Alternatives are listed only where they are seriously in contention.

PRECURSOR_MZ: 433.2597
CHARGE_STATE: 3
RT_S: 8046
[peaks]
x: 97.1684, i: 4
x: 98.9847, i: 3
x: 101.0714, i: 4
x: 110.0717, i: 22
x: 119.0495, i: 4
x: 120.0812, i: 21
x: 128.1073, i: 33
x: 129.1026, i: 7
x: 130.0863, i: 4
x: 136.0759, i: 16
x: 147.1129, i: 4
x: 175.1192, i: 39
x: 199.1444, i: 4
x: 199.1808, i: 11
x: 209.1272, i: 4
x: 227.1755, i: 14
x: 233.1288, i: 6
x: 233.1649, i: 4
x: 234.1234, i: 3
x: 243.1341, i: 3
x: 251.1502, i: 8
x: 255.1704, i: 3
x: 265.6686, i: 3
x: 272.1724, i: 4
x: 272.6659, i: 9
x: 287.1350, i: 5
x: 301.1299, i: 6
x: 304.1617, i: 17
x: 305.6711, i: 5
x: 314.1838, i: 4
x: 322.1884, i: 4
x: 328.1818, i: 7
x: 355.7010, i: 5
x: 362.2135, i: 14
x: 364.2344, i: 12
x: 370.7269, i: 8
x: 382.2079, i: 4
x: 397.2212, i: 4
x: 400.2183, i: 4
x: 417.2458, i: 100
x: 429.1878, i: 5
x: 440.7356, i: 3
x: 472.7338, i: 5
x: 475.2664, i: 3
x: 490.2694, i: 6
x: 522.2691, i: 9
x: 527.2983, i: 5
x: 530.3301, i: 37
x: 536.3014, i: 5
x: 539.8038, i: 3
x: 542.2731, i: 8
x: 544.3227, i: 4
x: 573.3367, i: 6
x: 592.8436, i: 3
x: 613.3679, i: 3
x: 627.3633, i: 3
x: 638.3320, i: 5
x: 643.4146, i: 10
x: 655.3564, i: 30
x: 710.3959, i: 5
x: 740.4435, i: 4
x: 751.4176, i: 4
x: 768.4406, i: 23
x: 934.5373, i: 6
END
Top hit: LLHYQLILER - firm, 99%
Calculated monoisotopic mass: 1296.7554 Da
Mass error: +1.4 ppm
Protein's organism: Drosophila melanogaster
Precursor neutral mass: 1296.757 Da
Order not fixed by the main ion series: none
Annotation: y1 at 175.12 | y2 at 304.16 | y3 at 417.25 | y3^2+ at 209.13 | y4 at 530.33 | y4^2+ at 265.67 | y5 at 643.41 | y7 at 934.54 | y8^2+ at 536.30 | y9^2+ at 592.84 | b2 at 227.18 | b3 at 364.23 | b4 at 527.30 | b5 at 655.36 | b5^2+ at 328.18 | b6 at 768.44 | y2-NH3 at 287.14 | y3-NH3 at 400.22 | b5-NH3 at 638.33 | b6-NH3 at 751.42 | a2 at 199.18 | a5 at 627.36 | a6 at 740.44 | internal LE at 243.13 | internal LH at 251.15 | internal HY at 301.13 | internal HYQ at 429.19 | internal LHYQ at 542.27 | Q immonium at 101.07 | H immonium at 110.07 | Y immonium at 136.08

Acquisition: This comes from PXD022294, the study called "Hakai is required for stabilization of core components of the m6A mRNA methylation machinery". The sample was obtained from Drosophila melanogaster. Conditions of this sample: strain: S2R+; material: cells; genotype: control knockdown (lacZ dsRNA). Digestion of the proteins employed trypsin. The fragmentation method was HCD, and the measurements were made on Q Exactive Plus.